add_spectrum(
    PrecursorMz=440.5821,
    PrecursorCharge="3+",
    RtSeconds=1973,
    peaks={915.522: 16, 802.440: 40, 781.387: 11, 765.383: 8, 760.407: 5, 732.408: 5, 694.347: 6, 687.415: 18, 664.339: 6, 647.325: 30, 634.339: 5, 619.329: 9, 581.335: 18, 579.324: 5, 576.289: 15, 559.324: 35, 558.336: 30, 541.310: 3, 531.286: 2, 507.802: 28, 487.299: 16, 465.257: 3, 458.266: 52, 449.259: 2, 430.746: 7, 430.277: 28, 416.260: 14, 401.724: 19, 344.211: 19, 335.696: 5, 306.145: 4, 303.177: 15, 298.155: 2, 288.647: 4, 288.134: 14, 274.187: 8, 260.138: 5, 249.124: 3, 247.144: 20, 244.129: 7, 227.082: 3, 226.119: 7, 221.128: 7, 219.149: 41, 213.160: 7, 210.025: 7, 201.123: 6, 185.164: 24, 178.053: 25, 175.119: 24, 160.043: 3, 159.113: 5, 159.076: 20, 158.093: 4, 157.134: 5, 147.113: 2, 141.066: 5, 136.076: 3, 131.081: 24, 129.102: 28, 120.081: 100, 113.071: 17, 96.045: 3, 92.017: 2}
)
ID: GTFVIDKEGVVR, 0.99
PTMs: none; Molecular formula: C59H98N16O18; Bonds covered: 9 of 11; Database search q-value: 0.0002; From protein: Alkyl hydroperoxide reductase E (bcp, Q0RFQ6); Organism: Frankia alni; Observed mass: 1318.724 Da; Residues the ladder does not order: G1-T2, G9-V10
Annotation:
175.119,y1
274.187,y2
430.277,y4
559.324,y5
687.415,y6
344.211,y6++
802.440,y7
401.724,y7++
915.522,y8
458.266,y8++
507.802,y9++
581.335,y10++
159.076,b2
306.145,b3
158.093,y1-NH3
541.310,y5-H2O
335.696,y6-NH3++
449.259,y8-H2O++
141.066,b2-H2O
288.134,b3-H2O
131.081,a2
185.164,internal VI-CO
213.160,internal VI
219.149,internal FV-CO
221.128,internal TF-CO
244.129,internal DK
247.144,internal FV
249.124,internal TF
120.081,immonium F

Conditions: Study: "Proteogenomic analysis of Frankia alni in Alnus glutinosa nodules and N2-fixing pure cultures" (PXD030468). The sample under study is from Frankia alni. Experimental condition: strain: ACN14a. The protease used was trypsin. For these measurements the instrument was Q Exactive HF.